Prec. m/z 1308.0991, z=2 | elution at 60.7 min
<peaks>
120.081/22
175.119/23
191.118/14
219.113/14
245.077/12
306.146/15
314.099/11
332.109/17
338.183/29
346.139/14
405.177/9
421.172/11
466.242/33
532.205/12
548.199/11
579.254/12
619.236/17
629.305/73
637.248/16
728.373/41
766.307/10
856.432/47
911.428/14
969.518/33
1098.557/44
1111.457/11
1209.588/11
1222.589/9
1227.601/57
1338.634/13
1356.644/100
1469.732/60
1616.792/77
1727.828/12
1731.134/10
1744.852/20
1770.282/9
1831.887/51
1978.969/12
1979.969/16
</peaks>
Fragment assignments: 175.119 y1 +R, 338.183 y2 +Y, 466.242 y3 +Q, 629.305 y4 +Y, 728.373 y5 +V, 856.432 y6 +Q, 969.518 y7 +L, 1098.557 y8 +E, 1227.601 y9 +E, 1356.644 y10 +E, 1469.732 y11 +I, 1616.792 y12 +F, 1744.852 y13 +Q, 1831.887 y14 +S, 1978.969 y15 +F, 219.113 b2 +FA, 306.146 b3 +S, 421.172 b4 +D, 637.248 b6 +ES, 1209.588 y9-H2O, 1338.634 y10-H2O, 1727.828 y13-NH3, 532.205 b5-H2O, 619.236 b6-H2O, 766.307 b7-H2O, 191.118 a2, 245.077 int. DE, 314.099 int. SDE-H2O, 332.109 int. SDE, 120.081 imm F, 1979.969 y15 13C
ID: FASDESFSQFIEEELQVYQYR - 99%
Formula: C119H167N27O40
Theoretical neutral mass: 2614.1864 Da
Precursor mass error: -1.0 ppm
Bond coverage: 18 of 20
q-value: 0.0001

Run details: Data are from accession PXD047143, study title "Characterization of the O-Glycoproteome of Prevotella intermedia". The sample material stems from Prevotella intermedia ATCC 25611 = DSM 20706. Sample details: strain: ATCC 25611. Cleavage enzyme: trypsin. These spectra were measured on Orbitrap Fusion Lumos.